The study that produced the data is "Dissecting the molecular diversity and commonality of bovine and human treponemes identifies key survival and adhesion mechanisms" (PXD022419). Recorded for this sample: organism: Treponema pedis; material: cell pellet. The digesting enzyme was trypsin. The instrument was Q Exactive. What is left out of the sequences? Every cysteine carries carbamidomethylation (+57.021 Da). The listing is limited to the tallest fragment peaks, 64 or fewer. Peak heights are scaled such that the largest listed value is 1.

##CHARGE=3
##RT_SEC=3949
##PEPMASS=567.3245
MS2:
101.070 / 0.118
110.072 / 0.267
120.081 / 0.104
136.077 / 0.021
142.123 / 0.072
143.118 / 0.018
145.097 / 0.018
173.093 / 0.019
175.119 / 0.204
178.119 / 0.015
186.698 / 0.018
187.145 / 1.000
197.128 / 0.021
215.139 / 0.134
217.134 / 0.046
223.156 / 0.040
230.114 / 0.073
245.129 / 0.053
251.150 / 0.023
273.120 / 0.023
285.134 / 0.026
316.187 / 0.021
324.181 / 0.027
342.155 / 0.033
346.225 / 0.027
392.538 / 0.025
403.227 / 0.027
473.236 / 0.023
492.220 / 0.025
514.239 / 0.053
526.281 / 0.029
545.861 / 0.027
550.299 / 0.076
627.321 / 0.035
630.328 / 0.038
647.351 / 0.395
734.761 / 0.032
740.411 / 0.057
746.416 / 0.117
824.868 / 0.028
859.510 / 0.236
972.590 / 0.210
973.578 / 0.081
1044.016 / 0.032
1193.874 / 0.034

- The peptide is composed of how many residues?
  The peptide is 15 residues long.

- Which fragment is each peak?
  y1 +R: 175.12
y3 +ID: 403.23
y4 +F: 550.30
y5 +P: 647.35
y5^2+: 324.18
y6 +V: 746.42
y7 +L: 859.51
y8 +I: 972.59
b2 +TL: 215.14
b3 +T: 316.19
y2-NH3: 273.12
y5-NH3: 630.33
b2-H2O: 197.13
a2: 187.15
internal TA-CO: 145.10
internal TA: 173.09
internal PF-CO: 217.13
internal HI-CO: 223.16
internal TAG: 230.11
internal PF: 245.13
internal HI: 251.15
internal FH: 285.13
internal GFH: 342.16
internal PFID: 473.24
Imm-H: 110.07
Imm-F: 120.08

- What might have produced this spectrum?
  TLTAGFHILVPFIDR [99%]

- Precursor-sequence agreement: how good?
  Using the theoretical m/z of 567.3225, one obtains an error of +3.5 ppm.